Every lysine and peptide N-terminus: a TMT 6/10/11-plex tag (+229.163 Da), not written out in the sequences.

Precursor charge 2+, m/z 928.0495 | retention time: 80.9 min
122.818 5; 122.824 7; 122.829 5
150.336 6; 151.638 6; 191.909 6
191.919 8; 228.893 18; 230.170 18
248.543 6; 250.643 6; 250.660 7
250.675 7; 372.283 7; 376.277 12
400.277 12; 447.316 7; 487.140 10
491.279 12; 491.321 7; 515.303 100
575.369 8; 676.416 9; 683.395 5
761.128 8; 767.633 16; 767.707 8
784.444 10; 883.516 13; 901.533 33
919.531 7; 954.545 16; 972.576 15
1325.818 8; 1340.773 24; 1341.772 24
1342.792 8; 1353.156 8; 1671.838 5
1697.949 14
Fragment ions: {"376.28": "y1 +K", "447.32": "y2 +A", "575.37": "y3 +Q", "676.42": "y4 +T", "901.53": "y6 +PQ", "972.58": "y7 +A", "1340.77": "y11", "400.28": "b2 +GI", "515.30": "b3 +D", "683.40": "b5 +PA", "784.44": "b6 +T", "883.52": "b7 +V", "954.55": "b8 +A", "372.28": "a2", "919.53": "prec-17(2+)", "230.17": "cleaved tag", "1341.77": "y11 iso1"}
Possible sequences:
1) GIDPATVAPQTQAK (0.90)
Mods: only the fixed ones; Theoretical neutral mass: 1854.0617 Da; Share of listed intensity explained: 63%; Bonds covered: 10 of 13; Measured neutral mass: 1854.084 Da; Order taken from the database: G1-I2, P4-A5, P9-Q10

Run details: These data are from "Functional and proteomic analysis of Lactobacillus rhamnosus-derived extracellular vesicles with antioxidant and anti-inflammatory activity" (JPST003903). Source species: Lacticaseibacillus rhamnosus. Vesicles lysed in 8 M urea, reduced with DTT, alkylated with iodoacetamide, trypsin digested, C18 desalted, TMT 6-plex labelled and pooled; nano-LC on PepMap C18 50 cm, 180 min gradient, Orbitrap Exploris 480. Conditions of this sample: strain: BS-Pro-8 (KCTC 15876BP); material: bacterial vesicles (extracellular vesicles and cell-derived vesicles, pooled); method: TMT 6-plex, nano-LC C18, Orbitrap Exploris 480; tmt channels: extracellular vesicles and cell-derived vesicles. Peptides were generated by digestion with trypsin. Fragmentation | HCD.